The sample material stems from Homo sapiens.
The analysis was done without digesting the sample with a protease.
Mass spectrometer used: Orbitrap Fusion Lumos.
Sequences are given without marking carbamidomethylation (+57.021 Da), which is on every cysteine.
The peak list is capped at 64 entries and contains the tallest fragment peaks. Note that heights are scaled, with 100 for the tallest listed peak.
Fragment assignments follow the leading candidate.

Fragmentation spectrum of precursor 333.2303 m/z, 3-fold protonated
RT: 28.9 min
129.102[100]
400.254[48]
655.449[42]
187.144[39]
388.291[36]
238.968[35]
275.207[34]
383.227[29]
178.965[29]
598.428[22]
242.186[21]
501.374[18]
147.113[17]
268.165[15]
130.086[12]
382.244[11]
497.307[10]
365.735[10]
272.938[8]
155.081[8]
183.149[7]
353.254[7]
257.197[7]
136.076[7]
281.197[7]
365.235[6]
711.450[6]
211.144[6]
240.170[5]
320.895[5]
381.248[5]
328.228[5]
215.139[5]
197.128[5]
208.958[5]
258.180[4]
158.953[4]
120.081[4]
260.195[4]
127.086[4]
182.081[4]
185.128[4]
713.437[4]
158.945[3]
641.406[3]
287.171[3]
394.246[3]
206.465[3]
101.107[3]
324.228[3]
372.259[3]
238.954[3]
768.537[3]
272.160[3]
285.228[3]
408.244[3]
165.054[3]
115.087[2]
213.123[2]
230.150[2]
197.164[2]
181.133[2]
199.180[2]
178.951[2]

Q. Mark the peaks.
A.
mz,ion
147.113,y1
275.207,y2
388.291,y3
501.374,y4
598.428,y5
655.449,y6
328.228,y6^2
768.537,y7
230.150,b2
400.254,b4
497.307,b5
129.102,y1-H2O
130.086,y1-NH3
257.197,y2-H2O
258.180,y2-NH3
213.123,b2-NH3
382.244,b4-H2O
383.227,b4-NH3
101.107,a1
372.259,a4
127.086,int(GP-CO)
155.081,int(GP)
183.149,int(PI-CO)
187.144,int(TL-CO)
197.128,int(TL-H2O)
211.144,int(PI)
215.139,int(TL)
242.186,int(LK)
268.165,int(LGP)
272.160,int(TLG)
324.228,int(PIL)
381.248,int(LGPI)

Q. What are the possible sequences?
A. KTLGPILKK
Reliability: 0.99

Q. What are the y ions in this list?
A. y1, y2, y3, y4, y5, y6 and y7.